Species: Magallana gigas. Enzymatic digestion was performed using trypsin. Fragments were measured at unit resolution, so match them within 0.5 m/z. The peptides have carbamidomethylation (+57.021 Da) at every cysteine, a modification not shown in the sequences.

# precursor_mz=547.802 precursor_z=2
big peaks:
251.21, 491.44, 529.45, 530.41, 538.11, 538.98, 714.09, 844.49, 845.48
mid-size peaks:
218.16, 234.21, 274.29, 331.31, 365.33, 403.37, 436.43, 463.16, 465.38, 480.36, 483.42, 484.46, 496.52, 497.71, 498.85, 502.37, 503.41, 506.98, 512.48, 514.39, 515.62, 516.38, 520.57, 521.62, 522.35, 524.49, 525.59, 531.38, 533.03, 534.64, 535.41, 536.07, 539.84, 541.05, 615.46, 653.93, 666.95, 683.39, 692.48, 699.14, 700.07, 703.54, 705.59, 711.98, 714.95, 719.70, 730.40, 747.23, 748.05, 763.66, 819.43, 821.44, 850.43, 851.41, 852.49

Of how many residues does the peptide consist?
9 residues in total.

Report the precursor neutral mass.
From (m/z − 1.00728) × 2 we get 1093.589 Da.

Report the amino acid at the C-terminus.
Arginine [R].

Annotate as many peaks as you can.
274.29 (y2), 403.37 (y3), 502.37 (y4), 615.46 (y5), 730.40 (y6), 844.49 (y7), 491.44 (y8^2), 251.21 (b2), 365.33 (b3), 692.48 (b6), 821.44 (b7), 463.16 (b4-NH3), 538.98 (p-H2O^2), 845.48 (y7 M+1)

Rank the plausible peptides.
IHNDLVEVR - 99%

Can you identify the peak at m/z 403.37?
m/z 403.37 is due to y3, that is, the last 3 residues (EVR), charge 1+.

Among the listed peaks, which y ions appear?
y2, y3, y4, y5, y6, y7 and y8.